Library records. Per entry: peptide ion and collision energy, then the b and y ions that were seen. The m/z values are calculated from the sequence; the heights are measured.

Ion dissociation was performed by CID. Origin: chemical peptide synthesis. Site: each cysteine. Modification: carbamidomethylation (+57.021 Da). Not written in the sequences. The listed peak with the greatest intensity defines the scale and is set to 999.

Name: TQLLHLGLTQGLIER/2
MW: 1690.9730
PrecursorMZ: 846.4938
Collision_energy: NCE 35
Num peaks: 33
304.16 30 y2
343.20 120 b3
417.25 50 y3
438.77 20 b8 2+
456.28 40 b4
530.33 30 y4
550.33 10 y10 2+
581.83 30 b11 2+
587.35 120 y5
593.34 200 b5
618.86 280 y11 2+
675.40 140 y12 2+
694.92 30 b13 2+
706.42 440 b6
715.41 120 y6
731.94 110 y13 2+
759.44 10 b14 2+
763.45 100 b7
795.97 20 y14 2+
816.46 310 y7
876.53 110 b8
929.54 110 y8
977.58 40 b9
986.56 999 y9
1099.65 480 y10
1105.64 50 b10
1162.66 20 b11
1236.71 440 y11
1275.74 50 b12
1349.79 90 y12
1388.83 30 b13
1462.87 30 y13
1517.87 50 b14

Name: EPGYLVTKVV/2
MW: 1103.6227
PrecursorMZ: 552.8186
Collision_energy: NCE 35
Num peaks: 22
217.15 266 y2
227.10 33 b2
273.19 33 y5 2+
329.73 150 y6 2+
345.25 250 y3
411.26 67 y7 2+
439.77 117 y8 2+
444.74 133 b8 2+
446.30 899 y4
447.19 216 b4
488.30 233 y9 2+
494.28 999 b9 2+
545.37 350 y5
560.27 67 b5
658.45 583 y6
659.34 233 b6
760.39 50 b7
821.51 33 y7
878.53 117 y8
888.48 216 b8
975.59 17 y9
987.55 117 b9

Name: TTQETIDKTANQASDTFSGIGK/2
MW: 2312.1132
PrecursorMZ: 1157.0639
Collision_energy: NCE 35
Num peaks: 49
374.24 108 y4
460.20 96 b4
461.27 325 y5
561.25 96 b5
602.30 12 b11 2+
608.34 144 y6
612.80 84 y12 2+
666.33 36 b12 2+
674.34 217 b6
698.84 36 y14 2+
701.84 24 b13 2+
709.39 999 y7
745.36 24 b14 2+
762.89 60 y15 2+
789.36 229 b7
802.87 24 b15 2+
820.40 60 y16 2+
824.41 265 y8
853.40 24 b16 2+
876.94 36 y17 2+
911.45 541 y9
917.46 205 b8
926.93 60 b17 2+
927.47 518 y18 2+
970.45 72 b18 2+
982.48 614 y10
991.99 60 y19 2+
998.96 36 b19 2+
1018.51 445 b9
1056.02 193 y20 2+
1084.01 24 b21 2+
1089.54 265 b10
1106.54 60 y21 2+
1110.54 217 y11
1203.59 277 b11
1224.59 421 y12
1295.62 433 y13
1331.64 180 b12
1396.67 770 y14
1402.68 169 b13
1489.71 108 b14
1524.77 481 y15
1604.74 457 b15
1639.79 313 y16
1705.79 72 b16
1752.88 96 y17
1852.86 72 b17
1853.92 217 y18
1939.89 24 b18

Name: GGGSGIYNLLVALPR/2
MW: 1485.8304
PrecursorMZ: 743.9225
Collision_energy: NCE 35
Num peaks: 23
259.10 10 b4
272.17 470 y2
316.13 20 b5
385.26 689 y3
429.21 100 b6
456.29 999 y4
555.36 749 y5
592.27 60 b7
658.39 10 y12 2+
668.45 460 y6
686.90 20 y13 2+
706.32 40 b8
781.53 180 y7
819.40 120 b9
895.57 390 y8
932.48 270 b10
1031.55 460 b11
1058.64 989 y9
1102.59 539 b12
1171.72 70 y10
1215.67 549 b13
1228.74 90 y11
1312.73 10 b14

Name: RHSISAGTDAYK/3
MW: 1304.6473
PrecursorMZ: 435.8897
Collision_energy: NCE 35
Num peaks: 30
147.11 80 y1
155.59 30 y2 2+
191.11 60 y3 2+
247.65 410 b4 2+
291.16 679 b5 2+
294.17 230 b2
299.15 50 y5 2+
310.18 30 y2
326.68 609 b6 2+
327.66 90 y6 2+
355.19 260 b7 2+
363.18 320 y7 2+
381.20 490 b3
405.71 60 b8 2+
406.69 270 y8 2+
463.23 280 b9 2+
494.28 420 b4
496.24 400 y4
498.75 140 b10 2+
506.75 30 y10 2+
575.28 10 y11 2+
580.28 90 b11 2+
581.32 200 b5
597.29 140 y5
652.35 80 b6
654.31 999 y6
709.37 10 b7
725.35 360 y7
812.38 609 y8
996.49 20 b10

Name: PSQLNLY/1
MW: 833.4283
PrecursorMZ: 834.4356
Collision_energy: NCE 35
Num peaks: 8
295.17 50 y2
313.15 100 b3
409.21 30 y3
426.23 160 b4
522.29 70 y4
540.28 230 b5
650.35 40 y5
653.36 999 b6

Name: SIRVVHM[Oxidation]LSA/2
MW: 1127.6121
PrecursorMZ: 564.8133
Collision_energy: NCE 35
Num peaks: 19
201.12 20 b2
290.17 20 y3
346.71 220 b6 2+
357.22 50 b3
420.23 869 b7 2+
437.21 90 y4
456.29 50 b4
464.76 40 y8 2+
476.77 999 b8 2+
520.29 619 b9 2+
521.30 390 y9 2+
555.36 340 b5
574.27 110 y5
673.33 20 y6
692.42 450 b6
772.40 50 y7
839.46 90 b7
928.50 20 y8
952.54 10 b8

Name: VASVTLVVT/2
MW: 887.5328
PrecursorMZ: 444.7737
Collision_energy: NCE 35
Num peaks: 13
171.11 103 b2
219.13 551 y2
258.14 34 b3
318.20 551 y3
357.21 103 b4
431.29 172 y4
458.26 69 b5
532.33 138 y5
571.34 999 b6
631.40 310 y6
670.41 723 b7
718.43 103 y7
769.48 999 b8

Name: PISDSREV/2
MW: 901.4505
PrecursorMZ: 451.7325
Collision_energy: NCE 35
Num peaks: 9
211.14 210 b2
298.18 40 b3
393.19 70 b7 2+
403.23 20 y3
413.20 80 b4
490.26 180 y4
605.29 70 y5
692.32 999 y6
805.41 80 y7

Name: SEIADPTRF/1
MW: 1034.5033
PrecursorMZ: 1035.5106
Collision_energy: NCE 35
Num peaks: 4
520.29 999 y4
635.31 10 y5
819.44 150 y7
870.43 90 b8